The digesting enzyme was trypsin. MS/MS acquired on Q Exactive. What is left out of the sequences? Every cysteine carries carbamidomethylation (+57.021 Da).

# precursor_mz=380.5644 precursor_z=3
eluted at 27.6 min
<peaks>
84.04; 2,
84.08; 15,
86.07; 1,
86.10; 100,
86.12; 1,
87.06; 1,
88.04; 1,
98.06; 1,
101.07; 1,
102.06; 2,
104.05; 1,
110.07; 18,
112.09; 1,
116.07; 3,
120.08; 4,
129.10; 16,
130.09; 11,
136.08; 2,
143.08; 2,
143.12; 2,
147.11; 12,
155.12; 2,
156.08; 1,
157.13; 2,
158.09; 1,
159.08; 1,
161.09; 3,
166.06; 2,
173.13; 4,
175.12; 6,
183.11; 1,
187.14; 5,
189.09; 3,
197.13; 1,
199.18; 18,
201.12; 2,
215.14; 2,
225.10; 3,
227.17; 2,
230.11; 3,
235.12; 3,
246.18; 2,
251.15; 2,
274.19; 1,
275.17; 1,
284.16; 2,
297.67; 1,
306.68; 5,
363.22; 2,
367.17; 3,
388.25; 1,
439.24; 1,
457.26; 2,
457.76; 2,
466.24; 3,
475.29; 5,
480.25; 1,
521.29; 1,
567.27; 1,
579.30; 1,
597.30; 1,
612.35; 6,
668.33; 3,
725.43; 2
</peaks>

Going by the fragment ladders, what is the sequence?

Precursor: m/z 380.5644; charge: 3+; neutral mass: 1138.671 Da.

y fragments, read from the C-terminus, starting with one water and one proton (19.018):
y1 147.11: +128.09 = K
y2 246.18: +99.07 = V
y4 388.25: +142.07 = a mass that would fit A + A
y5 475.29: +87.04 = S
y6 612.35: +137.06 = H
y7 725.43: +113.08 = L/I
Remainder from the last y ion to MH+: 414.25 = an unresolved gap

These singly charged ions give only part of the sequence: [414.25]LHS[142.07]VK. Read L as L or I.

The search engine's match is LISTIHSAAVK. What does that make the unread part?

The gap of 414.25 is LIST, calculated 414.248.
The gap of 142.07 is AA, calculated 142.074.
Calculated mass 1138.671 Da; observed 1138.671 Da.

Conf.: very strong
Identified fragments:
imm(K-NH3) 84.08
imm(L/I) 86.10
imm(H) 110.07
y1-H2O 129.10
y1-NH3 130.09
internal-AA 143.08
y1 147.11
internal-SA 159.08
internal-ST-CO 161.09
internal-IS-CO 173.13
internal-IS-H2O 183.11
internal-TI-CO 187.14
internal-ST 189.09
internal-TI-H2O 197.13
a2 199.18
internal-IS 201.12
internal-TI 215.14
internal-HS 225.10
b2 227.17
internal-SAA 230.11
y2 246.18
internal-IH 251.15
y6-H2O²⁺ 297.67
y6²⁺ 306.68
y7²⁺ 363.22
internal-HSAA 367.17
y4 388.25
y9²⁺ 457.26
y9²⁺ iso1 457.76
y5 475.29
y6 612.35
y7 725.43